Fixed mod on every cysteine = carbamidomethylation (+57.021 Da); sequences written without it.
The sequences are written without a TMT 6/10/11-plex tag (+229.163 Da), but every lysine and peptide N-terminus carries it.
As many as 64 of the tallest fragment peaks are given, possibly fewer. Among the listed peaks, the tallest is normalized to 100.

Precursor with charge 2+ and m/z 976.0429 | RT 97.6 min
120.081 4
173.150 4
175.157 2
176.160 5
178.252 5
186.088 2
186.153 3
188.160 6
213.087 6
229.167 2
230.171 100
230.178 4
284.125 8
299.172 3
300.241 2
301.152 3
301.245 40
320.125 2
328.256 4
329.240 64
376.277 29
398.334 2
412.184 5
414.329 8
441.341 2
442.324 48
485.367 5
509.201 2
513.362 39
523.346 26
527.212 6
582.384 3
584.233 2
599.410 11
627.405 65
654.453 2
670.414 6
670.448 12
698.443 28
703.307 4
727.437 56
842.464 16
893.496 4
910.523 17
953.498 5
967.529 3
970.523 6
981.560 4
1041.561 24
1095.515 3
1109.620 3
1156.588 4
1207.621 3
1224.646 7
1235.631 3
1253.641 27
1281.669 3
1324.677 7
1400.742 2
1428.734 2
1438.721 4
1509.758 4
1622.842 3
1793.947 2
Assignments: 376.277: y1+; 523.346: y2+; 670.414: y3+; 727.437: y4+; 842.464: y5+; 970.523: y6+; 1041.561: y7+; 1156.588: y8+; 1253.641: y9+; 1324.677: y10+; 1438.721: y11+; 1509.758: y12+; 1622.842: y13+; 329.240: b1+; 442.324: b2+; 513.362: b3+; 627.405: b4+; 698.443: b5+; 910.523: b7+; 981.560: b8+; 1109.620: b9+; 1224.646: b10+; 1281.669: b11+; 1428.734: b12+; 953.498: y6-NH3+; 1235.631: y9-H2O+; 893.496: b7-NH3+; 1207.621: b10-NH3+; 301.245: a1+; 414.329: a2+; 485.367: a3+; 599.410: a4+; 670.448: a5+; 1400.742: a12+; 967.529: prec-NH3++; 186.088: int(AN); 213.087: int(PD); 284.125: int(APD); 299.172: int(LAN); 320.125: int(DGF); 412.184: int(PDAQ); 527.212: int(PDAQD); 584.233: int(PDAQDG); 120.081: imm. F; 230.171: tag ion
Candidate sequences:
#1 VLANAPDAQDGFFK (0.99)
Mods: only the fixed ones
Chemical formula: C84[13C]8H141N19[15N]2O25
Calculated mass: 1950.0617 Da
Share of listed intensity explained: 92%
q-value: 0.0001
Species: Desulfitobacterium hafniense
Precursor neutral mass: 1950.071 Da

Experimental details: The biological source of the sample is Desulfitobacterium hafniense DCB-2. Recorded for this sample: strain: DCB-2; material: cells; extract: OFF-Gel peptide fraction; fraction: 01. The proteins had been digested by trypsin. Acquisition: HCD on Orbitrap Fusion Lumos.